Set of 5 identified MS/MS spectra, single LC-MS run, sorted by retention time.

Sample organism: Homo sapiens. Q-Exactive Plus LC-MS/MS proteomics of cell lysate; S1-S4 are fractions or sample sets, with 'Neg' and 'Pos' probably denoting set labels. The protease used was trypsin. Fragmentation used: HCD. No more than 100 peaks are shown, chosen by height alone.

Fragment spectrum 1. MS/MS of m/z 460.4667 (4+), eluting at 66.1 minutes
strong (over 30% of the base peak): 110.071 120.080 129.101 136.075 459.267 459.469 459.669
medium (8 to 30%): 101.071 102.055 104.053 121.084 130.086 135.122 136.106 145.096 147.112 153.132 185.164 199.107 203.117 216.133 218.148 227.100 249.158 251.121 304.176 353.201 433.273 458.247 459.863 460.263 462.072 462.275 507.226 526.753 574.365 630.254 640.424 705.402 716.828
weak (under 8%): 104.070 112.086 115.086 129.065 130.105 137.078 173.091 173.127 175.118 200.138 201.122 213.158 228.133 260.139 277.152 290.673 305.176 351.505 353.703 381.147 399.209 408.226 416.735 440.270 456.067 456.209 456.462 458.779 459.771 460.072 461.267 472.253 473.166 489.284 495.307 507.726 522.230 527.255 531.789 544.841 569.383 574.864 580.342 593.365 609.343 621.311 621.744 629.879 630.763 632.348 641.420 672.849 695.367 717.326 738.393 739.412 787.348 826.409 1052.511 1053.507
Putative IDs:
- KFMDQHPEMDFSKAK	99%
Ion assignments:
  101.071 imm. Q
  102.055 imm. E
  104.053 imm. M
  110.071 imm. H
  120.080 imm. F
  121.084 imm. F 13C
  129.101 y1-H2O
  130.086 y1-NH3
  130.105 y1-H2O 13C
  145.096 y4(3+)
  147.112 y1
  200.138 y2-H2O
  201.122 y2-NH3
  218.148 y2
  290.673 y5(2+)
  351.505 y9(3+)
  381.147 int. DQH
  433.273 y4
  456.209 precursor-NH3(4+)
  456.462 precursor-NH3(4+) 13C
  473.166 int. PEMD
  507.226 b8(2+)
  507.726 b8(2+) 13C
  522.230 b4
  526.753 y9(2+)
  527.255 y9(2+) 13C
  580.342 y5
  621.744 b10-NH3(2+)
  630.254 b10(2+)
  695.367 y6
  716.828 y12(2+)
  717.326 y12(2+) 13C
  787.348 b6
  826.409 y7
  1052.511 y9
  1053.507 y9 13C
Further peaks fit a co-eluting peptide: RFPGYDSESKEFNAEVHRK/5 at m/z 460.03, with b2 304.176, y3 440.270, b4 458.247, b5 621.311, y6 739.412

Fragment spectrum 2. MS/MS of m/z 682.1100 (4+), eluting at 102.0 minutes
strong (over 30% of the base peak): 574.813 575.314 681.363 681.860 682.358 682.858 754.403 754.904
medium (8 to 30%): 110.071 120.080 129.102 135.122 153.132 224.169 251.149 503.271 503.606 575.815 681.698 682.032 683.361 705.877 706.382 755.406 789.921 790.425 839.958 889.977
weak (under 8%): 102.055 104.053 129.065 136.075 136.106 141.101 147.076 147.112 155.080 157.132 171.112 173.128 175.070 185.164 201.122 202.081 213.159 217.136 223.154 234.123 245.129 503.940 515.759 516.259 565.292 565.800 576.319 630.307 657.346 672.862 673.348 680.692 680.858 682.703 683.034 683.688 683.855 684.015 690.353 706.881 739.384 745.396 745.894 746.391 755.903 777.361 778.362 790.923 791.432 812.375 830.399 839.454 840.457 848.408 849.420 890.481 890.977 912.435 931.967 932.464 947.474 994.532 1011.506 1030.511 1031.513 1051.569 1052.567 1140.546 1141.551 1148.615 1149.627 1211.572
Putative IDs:
- SSGPTSLFAVTVAPPGARQGQQQAGGKK	90%
Ion assignments:
  120.080 imm. F
  129.102 y1-H2O
  147.076 a2
  147.112 y1
  175.070 b2
  503.271 y15(3+)
  503.606 y15(3+) 13C
  503.940 y15(3+) 13C2
  630.307 b7
  657.346 y13(2+)
  705.877 y14(2+)
  706.382 y14(2+) 13C
  706.881 y14(2+) 13C2
  745.894 y15-NH3(2+)
  746.391 y15-NH3(2+) 13C
  754.403 y15(2+)
  754.904 y15(2+) 13C
  755.406 y15(2+) 13C2
  755.903 y15(2+) 13C3
  789.921 y16(2+)
  790.425 y16(2+) 13C
  790.923 y16(2+) 13C2
  791.432 y16(2+) 13C3
  830.399 b9-H2O
  839.454 y17(2+)
  839.958 y17(2+) 13C
  840.457 y17(2+) 13C2
  848.408 b9
  889.977 y18(2+)
  890.481 y18(2+) 13C
  890.977 y18(2+) 13C2
  947.474 b10
  1030.511 b11-H2O
  1031.513 b11-H2O 13C
  1148.615 y23(2+)

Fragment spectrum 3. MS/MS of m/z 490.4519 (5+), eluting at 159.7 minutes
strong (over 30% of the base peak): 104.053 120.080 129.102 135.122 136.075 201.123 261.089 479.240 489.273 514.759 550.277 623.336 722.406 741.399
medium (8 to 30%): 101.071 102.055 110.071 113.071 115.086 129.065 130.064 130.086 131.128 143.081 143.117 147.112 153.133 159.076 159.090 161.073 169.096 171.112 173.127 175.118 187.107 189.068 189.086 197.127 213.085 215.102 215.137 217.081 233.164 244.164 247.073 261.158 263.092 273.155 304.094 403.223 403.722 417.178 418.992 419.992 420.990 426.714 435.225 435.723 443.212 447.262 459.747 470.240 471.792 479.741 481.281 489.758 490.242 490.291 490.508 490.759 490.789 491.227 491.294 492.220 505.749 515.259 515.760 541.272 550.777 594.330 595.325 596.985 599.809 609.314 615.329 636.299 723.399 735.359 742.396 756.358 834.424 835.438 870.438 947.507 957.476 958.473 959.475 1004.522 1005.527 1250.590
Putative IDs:
- AGYTDKVVIGMDVAASEFFRSGK	99%
Ion assignments:
  101.071 a2
  102.055 imm. E
  104.053 imm. M
  115.086 int. AA-CO
  120.080 imm. F
  129.065 b2
  129.102 y1-H2O
  130.086 y1-NH3
  136.075 imm. Y
  143.081 int. AA
  143.117 int. IG-CO
  147.112 y1
  159.076 int. AS
  161.073 int. GM-CO
  171.112 int. IG
  187.107 y2-NH3
  189.068 int. GM
  189.086 int. TD-CO
  215.102 int. DV
  217.081 int. TD
  247.073 int. MD
  273.155 y3-H2O
  304.094 int. GMD
  417.178 int. IGMD
  426.714 y7-H2O(2+)
  447.262 y4
  470.240 y8-H2O(2+)
  479.240 y8(2+)
  479.741 y8(2+) 13C
  505.749 y9-H2O(2+)
  514.759 y9(2+)
  515.259 y9(2+) 13C
  515.760 y9(2+) 13C2
  541.272 y10-H2O(2+)
  550.277 y10(2+)
  550.777 y10(2+) 13C
  594.330 y5
  599.809 y11(2+)
  636.299 b6
  723.399 y6-H2O
  735.359 b7
  741.399 y6
  742.396 y6 13C
  834.424 b8
  870.438 y7
  947.507 b9
  957.476 y8
  958.473 y8 13C
  959.475 y8 13C2
  1004.522 b10
  1005.527 b10 13C
  1250.590 b12

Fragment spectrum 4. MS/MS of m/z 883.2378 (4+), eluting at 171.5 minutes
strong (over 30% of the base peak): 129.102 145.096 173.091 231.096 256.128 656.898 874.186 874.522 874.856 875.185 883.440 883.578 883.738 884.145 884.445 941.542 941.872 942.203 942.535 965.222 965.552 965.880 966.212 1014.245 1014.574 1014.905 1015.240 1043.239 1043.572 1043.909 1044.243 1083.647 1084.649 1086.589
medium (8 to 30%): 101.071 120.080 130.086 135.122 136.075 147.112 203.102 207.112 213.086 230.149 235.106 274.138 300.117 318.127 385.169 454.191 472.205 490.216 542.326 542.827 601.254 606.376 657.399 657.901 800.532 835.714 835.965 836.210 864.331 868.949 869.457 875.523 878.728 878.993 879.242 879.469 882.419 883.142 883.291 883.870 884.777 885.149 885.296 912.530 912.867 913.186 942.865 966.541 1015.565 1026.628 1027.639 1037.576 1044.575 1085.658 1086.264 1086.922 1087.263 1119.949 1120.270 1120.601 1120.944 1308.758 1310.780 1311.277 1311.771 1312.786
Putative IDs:
- TATESFASDPILYRPVAVALDTKGPEIRTGLIK	99%
Ion assignments:
  120.080 imm. F
  129.102 y1-H2O
  130.086 y1-NH3
  136.075 imm. Y
  145.096 a2
  147.112 y1
  173.091 b2
  203.102 int. TE-CO
  207.112 int. SF-CO
  213.086 int. DP
  230.149 int. TK
  231.096 int. TE
  235.106 int. SF
  256.128 b3-H2O
  274.138 b3
  300.117 int. SDP
  318.127 int. TES
  385.169 b4-H2O
  472.205 b5-H2O
  490.216 b5
  542.326 y10(2+)
  542.827 y10(2+) 13C
  606.376 y11(2+)
  656.898 y12(2+)
  657.399 y12(2+) 13C
  657.901 y12(2+) 13C2
  800.532 y7
  874.186 y24(3+)
  874.522 y24(3+) 13C
  874.856 y24(3+) 13C2
  875.185 y24(3+) 13C3
  878.728 precursor-H2O(4+)
  912.530 y25(3+)
  912.867 y25(3+) 13C
  941.542 y26(3+)
  941.872 y26(3+) 13C
  942.203 y26(3+) 13C2
  942.535 y26(3+) 13C3
  965.222 y27(3+)
  965.552 y27(3+) 13C
  965.880 y27(3+) 13C2
  966.212 y27(3+) 13C3
  1014.245 y28(3+)
  1014.574 y28(3+) 13C
  1014.905 y28(3+) 13C2
  1015.240 y28(3+) 13C3
  1026.628 y9
  1027.639 y9 13C
  1083.647 y10
  1084.649 y10 13C
  1085.658 y10 13C2
  1086.264 y30(3+)
  1086.589 y30(3+) 13C
  1086.922 y30(3+) 13C2
  1087.263 y30(3+) 13C3
  1119.949 y31(3+)
  1310.780 y24(2+)
  1311.277 y24(2+) 13C
  1311.771 y24(2+) 13C2

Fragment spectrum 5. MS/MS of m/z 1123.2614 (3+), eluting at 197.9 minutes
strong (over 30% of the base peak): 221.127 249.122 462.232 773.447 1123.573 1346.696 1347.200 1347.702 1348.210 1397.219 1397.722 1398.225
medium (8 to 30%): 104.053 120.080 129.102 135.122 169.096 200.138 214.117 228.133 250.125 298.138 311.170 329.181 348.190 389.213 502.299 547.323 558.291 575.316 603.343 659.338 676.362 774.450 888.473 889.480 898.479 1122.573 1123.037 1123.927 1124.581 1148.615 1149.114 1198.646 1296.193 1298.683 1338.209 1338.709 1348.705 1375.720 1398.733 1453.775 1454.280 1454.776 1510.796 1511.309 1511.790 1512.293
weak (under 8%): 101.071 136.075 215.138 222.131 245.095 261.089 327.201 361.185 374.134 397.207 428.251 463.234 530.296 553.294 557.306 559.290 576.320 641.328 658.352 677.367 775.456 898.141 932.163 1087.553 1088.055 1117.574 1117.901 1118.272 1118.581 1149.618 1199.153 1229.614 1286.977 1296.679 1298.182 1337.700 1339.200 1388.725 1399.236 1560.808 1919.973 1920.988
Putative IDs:
- TFVNITPAEVGVLVGKDRSSFYVN[Deamidated]GLTLGGQK	99%
Ion assignments:
  101.071 imm. Q
  120.080 imm. F
  129.102 y1-H2O
  136.075 imm. Y
  169.096 int. PA
  200.138 int. NI-CO
  214.117 int. VN
  215.138 int. IT
  221.127 a2
  222.131 a2 13C
  228.133 int. NI
  249.122 b2
  250.125 b2 13C
  298.138 int. PAE
  311.170 int. NIT-H2O
  327.201 int. VNI
  329.181 int. NIT
  348.190 b3
  361.185 int. FVN
  389.213 y4
  397.207 int. PAEV
  428.251 int. VNIT
  462.232 b4
  463.234 b4 13C
  502.299 y5
  547.323 a5
  553.294 int. PAEVGV
  557.306 b5-H2O
  558.291 b5-NH3
  559.290 b5-NH3 13C
  575.316 b5
  576.320 b5 13C
  603.343 y6
  658.352 b6-H2O
  659.338 b6-NH3
  676.362 b6
  677.367 b6 13C
  773.447 y8
  774.450 y8 13C
  775.456 y8 13C2
  888.473 y9
  889.480 y9 13C
  1117.574 precursor-NH3(3+)
  1117.901 precursor-NH3(3+) 13C
  1148.615 y22(2+)
  1149.114 y22(2+) 13C
  1149.618 y22(2+) 13C2
  1298.182 b24(2+)
  1298.683 b24(2+) 13C
  1337.700 y26-H2O(2+)
  1338.209 y26-H2O(2+) 13C
  1338.709 y26-H2O(2+) 13C2
  1339.200 y26-H2O(2+) 13C3
  1346.696 y26(2+)
  1347.200 y26(2+) 13C
  1347.702 y26(2+) 13C2
  1348.210 y26(2+) 13C3
  1453.775 y28(2+)
  1454.280 y28(2+) 13C
  1454.776 y28(2+) 13C2
  1510.796 y29(2+)
  1511.309 y29(2+) 13C